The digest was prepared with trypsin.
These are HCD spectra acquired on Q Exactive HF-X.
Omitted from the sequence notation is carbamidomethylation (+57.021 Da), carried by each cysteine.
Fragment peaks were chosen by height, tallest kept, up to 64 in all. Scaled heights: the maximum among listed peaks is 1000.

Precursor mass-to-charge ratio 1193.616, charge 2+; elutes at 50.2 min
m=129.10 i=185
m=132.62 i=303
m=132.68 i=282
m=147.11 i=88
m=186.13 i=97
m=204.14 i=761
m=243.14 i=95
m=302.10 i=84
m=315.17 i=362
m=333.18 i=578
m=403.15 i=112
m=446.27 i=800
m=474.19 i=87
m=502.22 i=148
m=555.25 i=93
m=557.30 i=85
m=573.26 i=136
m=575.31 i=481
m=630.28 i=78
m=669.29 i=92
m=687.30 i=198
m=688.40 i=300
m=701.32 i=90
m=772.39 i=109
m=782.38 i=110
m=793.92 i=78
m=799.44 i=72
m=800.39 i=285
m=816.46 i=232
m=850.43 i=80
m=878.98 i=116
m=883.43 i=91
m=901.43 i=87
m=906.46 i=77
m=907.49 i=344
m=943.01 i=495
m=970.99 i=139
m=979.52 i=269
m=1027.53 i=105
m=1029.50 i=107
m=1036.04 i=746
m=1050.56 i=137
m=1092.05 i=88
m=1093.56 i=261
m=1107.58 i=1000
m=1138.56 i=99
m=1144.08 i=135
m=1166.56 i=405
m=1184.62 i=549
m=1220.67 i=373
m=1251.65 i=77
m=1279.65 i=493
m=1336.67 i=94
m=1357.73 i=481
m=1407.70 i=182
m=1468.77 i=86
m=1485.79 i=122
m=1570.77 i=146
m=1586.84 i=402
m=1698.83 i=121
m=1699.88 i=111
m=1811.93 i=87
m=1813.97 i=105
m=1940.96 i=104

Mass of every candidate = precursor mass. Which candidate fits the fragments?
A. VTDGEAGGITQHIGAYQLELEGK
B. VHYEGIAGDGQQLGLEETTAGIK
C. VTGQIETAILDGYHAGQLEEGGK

A fits best.

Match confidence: 0.99
Fragment annotation: {"129.10": "y1-H2O", "147.11": "y1", "186.13": "y2-H2O", "204.14": "y2", "243.14": "int(LE)", "302.10": "int(DGE)", "315.17": "y3-H2O", "333.18": "y3", "403.15": "int(TDGE)", "446.27": "y4", "502.22": "b5", "555.25": "b6-H2O", "557.30": "y5-H2O", "573.26": "b6", "575.31": "y5", "630.28": "b7", "669.29": "b8-H2O", "687.30": "b8", "688.40": "y6", "772.39": "a9", "782.38": "b9-H2O", "793.92": "y14++", "800.39": "b9", "816.46": "y7", "878.98": "y16++", "883.43": "b10-H2O", "901.43": "b10", "906.46": "b18++", "907.49": "y17++", "943.01": "y18++", "970.99": "b19++", "979.52": "y8", "1027.53": "b20++", "1029.50": "b11", "1036.04": "y20++", "1050.56": "y9", "1092.05": "b21++", "1093.56": "y21++", "1107.58": "y10", "1138.56": "a12", "1144.08": "y22++", "1166.56": "b12", "1184.62": "precursor-H2O++", "1220.67": "y11", "1251.65": "a13", "1279.65": "b13", "1336.67": "b14", "1357.73": "y12", "1407.70": "b15", "1468.77": "y13-NH3", "1485.79": "y13", "1570.77": "b16", "1586.84": "y14", "1698.83": "b17", "1811.93": "b18", "1813.97": "y17", "1940.96": "b19"}